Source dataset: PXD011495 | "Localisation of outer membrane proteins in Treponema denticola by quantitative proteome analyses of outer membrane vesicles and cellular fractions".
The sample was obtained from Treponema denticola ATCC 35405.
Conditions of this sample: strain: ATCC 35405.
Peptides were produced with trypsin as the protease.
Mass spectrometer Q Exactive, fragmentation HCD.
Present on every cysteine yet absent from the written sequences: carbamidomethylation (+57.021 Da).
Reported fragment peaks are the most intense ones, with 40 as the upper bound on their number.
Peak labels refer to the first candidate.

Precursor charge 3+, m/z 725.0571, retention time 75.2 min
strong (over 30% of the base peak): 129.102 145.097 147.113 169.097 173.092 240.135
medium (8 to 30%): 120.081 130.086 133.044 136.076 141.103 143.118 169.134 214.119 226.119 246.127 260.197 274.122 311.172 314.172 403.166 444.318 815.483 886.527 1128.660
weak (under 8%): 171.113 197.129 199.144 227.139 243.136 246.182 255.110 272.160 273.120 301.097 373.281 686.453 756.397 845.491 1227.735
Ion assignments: {"y1 +K": 147.113, "y2 +I": 260.197, "y3 +L": 373.281, "y4 +A": 444.318, "y6 +LE": 686.453, "y7 +E": 815.483, "y8 +A": 886.527, "y10 +NK": 1128.660, "y11 +V": 1227.735, "b2 +TA": 173.092, "b3 +V": 272.160, "y1-H2O": 129.102, "y1-NH3": 130.086, "a2": 145.097, "internal AV-CO": 143.118, "internal AV": 171.113, "internal VN": 214.119, "internal LE": 243.136, "internal CL-CO": 246.127, "internal NGT-H2O": 255.110, "internal NGT": 273.120, "internal CL": 274.122, "internal AEL": 314.172, "internal CLE": 403.166, "immonium C(cam)": 133.044}
First choice: TAVNGTCLEVNKAELEALIK
Confidence in the match: very high, 99%
Chemical formula: C93H161N25O32S
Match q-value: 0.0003
Protein match: Glycine reductase complex proprotein GrdE2 (grdE-2, Q73KU7)
Species: Treponema denticola
Measured neutral mass: 2172.149 Da
Order taken from the database: T1-A2, N4-E9, N11-K12, L15-E16